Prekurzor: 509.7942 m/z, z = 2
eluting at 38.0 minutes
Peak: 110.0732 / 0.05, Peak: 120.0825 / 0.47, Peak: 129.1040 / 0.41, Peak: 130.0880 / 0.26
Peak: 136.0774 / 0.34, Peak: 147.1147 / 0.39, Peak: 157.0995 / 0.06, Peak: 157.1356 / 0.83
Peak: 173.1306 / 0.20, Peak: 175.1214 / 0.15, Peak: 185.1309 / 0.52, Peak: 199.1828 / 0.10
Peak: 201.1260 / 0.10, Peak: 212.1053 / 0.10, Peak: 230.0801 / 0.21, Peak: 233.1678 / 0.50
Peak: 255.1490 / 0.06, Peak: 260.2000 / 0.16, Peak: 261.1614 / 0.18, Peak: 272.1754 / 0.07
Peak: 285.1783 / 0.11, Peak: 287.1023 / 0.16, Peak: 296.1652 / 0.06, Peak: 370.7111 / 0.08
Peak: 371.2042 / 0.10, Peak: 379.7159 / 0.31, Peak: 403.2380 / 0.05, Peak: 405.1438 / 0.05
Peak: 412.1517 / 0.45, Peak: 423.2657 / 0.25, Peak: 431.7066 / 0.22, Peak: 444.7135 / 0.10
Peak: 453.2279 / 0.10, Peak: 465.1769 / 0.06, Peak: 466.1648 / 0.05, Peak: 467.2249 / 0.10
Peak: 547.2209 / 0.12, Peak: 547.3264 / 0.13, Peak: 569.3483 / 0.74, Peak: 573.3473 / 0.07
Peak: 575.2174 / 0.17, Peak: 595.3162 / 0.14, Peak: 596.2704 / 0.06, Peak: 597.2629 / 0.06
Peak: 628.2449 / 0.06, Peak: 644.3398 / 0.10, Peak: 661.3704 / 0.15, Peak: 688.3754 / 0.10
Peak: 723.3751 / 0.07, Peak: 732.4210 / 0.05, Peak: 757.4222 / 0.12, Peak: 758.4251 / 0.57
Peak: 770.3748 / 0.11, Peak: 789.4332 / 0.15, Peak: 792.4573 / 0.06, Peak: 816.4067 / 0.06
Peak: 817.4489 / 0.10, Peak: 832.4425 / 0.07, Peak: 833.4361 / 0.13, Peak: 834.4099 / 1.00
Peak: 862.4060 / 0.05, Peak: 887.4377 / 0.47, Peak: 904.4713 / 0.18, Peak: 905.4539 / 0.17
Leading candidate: IFPNTTVAR
Confidence: 99%
Other contenders: none in contention
PTMs: none | Theoretical neutral mass: 1017.5607 Da | Mass error: +12.9 ppm | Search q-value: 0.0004 | Source protein: Ribonuclease Z (rnz, A0A9Q3SW69) | Position in protein: 293-301 | Organism: Leuconostoc gasicomitatum | Precursor neutral mass: 1017.574 Da | Order taken from the database: I1-F2, T5-A8
Labelled peaks: 120.0825 F immonium, 175.1214 y1, 233.1678 a2, 261.1614 b2, 370.7111 y7-H2O++, 371.2042 y7-NH3++, 379.7159 y7++, 547.3264 y5, 644.3398 y6-NH3, 661.3704 y6, 758.4251 y7

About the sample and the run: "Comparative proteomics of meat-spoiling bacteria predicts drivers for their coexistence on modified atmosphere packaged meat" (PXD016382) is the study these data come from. Protease used: trypsin. Instrument = Q Exactive HF-X; fragmentation = HCD.